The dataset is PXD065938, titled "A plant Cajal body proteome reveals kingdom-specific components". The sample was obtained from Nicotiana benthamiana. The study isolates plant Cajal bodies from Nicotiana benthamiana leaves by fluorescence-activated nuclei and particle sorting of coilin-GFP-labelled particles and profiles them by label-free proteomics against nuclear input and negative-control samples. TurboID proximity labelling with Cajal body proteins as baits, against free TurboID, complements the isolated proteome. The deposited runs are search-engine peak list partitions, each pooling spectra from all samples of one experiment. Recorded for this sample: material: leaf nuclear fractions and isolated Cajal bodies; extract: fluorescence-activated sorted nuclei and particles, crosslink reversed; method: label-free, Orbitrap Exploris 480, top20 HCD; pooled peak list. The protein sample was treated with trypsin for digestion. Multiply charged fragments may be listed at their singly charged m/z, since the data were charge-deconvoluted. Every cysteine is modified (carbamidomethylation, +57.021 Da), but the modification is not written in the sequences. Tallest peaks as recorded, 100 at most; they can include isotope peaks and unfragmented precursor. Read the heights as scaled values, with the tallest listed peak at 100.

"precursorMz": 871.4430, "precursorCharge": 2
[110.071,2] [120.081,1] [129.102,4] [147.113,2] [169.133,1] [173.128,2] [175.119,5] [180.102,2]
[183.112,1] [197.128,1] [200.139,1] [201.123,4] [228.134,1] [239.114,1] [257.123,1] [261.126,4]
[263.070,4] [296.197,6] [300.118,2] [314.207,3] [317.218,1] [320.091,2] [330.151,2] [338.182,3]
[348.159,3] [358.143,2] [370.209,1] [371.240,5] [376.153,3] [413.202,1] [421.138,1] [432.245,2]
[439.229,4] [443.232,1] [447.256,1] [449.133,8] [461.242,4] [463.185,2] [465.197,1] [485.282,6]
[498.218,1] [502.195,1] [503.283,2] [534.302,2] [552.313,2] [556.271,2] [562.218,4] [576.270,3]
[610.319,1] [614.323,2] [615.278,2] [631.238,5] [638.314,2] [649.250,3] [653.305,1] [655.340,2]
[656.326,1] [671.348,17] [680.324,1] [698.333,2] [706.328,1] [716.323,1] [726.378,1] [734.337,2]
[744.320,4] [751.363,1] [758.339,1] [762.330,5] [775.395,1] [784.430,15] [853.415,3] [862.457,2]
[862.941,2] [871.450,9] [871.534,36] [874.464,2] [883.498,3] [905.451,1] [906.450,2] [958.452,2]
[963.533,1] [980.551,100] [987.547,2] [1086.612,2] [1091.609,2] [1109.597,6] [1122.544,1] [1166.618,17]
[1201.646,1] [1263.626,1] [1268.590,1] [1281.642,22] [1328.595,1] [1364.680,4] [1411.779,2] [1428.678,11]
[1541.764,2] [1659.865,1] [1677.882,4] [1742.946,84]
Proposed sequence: LSIM(ox)DGEPVLGENPVR (confident)
Modifications: oxidation on M4
Chemical formula: C74H124N20O26S
Mass error: -0.1 ppm
Backbone bonds with an ion: 13 of 15
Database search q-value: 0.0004
Precursor neutral mass: 1740.871 Da
Order not fixed by the main ion series: L1-S2, P14-V15
Fragment matches: 175.119 = y1 | 371.240 = y3 | 485.282 = y4 | 614.323 = y5 | 671.348 = y6 | 784.430 = y7 | 883.498 = y8 | 980.551 = y9 | 1109.597 = y10 | 1166.618 = y11 | 1281.642 = y12 | 1428.678 = y13 | 1541.764 = y14 | 201.123 = b2 | 314.207 = b3 | 461.242 = b4 | 576.270 = b5 | 762.330 = b7 | 958.452 = b9 | 963.533 = y9-NH3 | 1263.626 = y12-H2O | 1364.680 = y13-CH4SO | 706.328 = y13-NH3++ | 183.112 = b2-H2O | 296.197 = b3-H2O | 443.232 = b4-H2O | 615.278 = b6-H2O | 698.333 = b7-CH4SO | 744.320 = b7-H2O | 173.128 = a2 | 734.337 = a7 | 169.133 = internal PV-CO | 197.128 = internal PV | 261.126 = internal IM(ox) | 263.070 = internal M(ox)D | 320.091 = internal M(ox)DG | 348.159 = internal SIM(ox) | 376.153 = internal IM(ox)D | 449.133 = internal M(ox)DGE | 463.185 = internal SIM(ox)D | 610.319 = internal PVLGEN